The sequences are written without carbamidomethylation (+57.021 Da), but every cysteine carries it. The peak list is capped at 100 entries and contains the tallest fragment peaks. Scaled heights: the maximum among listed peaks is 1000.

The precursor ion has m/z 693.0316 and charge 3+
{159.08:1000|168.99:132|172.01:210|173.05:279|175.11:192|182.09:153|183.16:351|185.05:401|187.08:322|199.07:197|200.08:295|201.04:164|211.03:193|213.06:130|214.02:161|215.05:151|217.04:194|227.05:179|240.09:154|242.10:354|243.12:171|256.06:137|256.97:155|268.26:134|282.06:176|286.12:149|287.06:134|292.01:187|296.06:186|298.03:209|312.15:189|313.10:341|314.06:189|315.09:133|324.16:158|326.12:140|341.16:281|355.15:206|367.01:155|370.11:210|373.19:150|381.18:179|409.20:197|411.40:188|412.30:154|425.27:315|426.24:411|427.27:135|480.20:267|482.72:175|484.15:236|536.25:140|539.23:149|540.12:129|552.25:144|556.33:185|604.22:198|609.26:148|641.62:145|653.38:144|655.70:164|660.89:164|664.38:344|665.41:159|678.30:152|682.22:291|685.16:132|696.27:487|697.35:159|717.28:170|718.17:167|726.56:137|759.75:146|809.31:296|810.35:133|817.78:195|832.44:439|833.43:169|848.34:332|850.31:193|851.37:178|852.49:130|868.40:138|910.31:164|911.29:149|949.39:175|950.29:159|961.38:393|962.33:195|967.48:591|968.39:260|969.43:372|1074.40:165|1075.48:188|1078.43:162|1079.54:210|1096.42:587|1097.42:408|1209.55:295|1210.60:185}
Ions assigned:
y2: 292.01
y4: 480.20
y5: 609.26
y6: 696.27
y7: 809.31
y8: 910.31
y9: 967.48
y9(2+): 484.15
y10: 1096.42
y11: 1209.55
b2: 200.08
b3: 313.10
b4: 426.24
b7: 868.40
y6-18: 678.30
b3-17: 296.06
b4-17: 409.20
b5-18: 536.25
b6-18: 664.38
a2: 172.01
immonium W: 159.08
b4 M+1: 427.27
b6-18 M+1: 665.41
y6 M+1: 697.35
y7 M+1: 810.35
y9 M+1: 968.39
y10 M+1: 1097.42
y11 M+1: 1210.60
Best candidate: QAIIQQWLEGTLSESTHK(+8.01)
Probability correct: 99%
Chemical formula: C85[13C]6H145N23[15N]2O30 | Calculated monoisotopic mass: 2076.0731 Da | Intensity explained: 37% | Taxon: Homo sapiens | Precursor neutral mass: 2076.073 Da | Order not fixed by the main ion series: Q1-A2, Q5-W7, S15-T16, H17-K18

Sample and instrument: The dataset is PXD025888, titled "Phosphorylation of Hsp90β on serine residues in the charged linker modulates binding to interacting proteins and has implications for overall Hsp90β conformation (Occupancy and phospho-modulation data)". The origin of the sample is Homo sapiens. Spectra were acquired on Orbitrap Fusion. Fragments were measured at unit resolution, so match them within 0.5 m/z.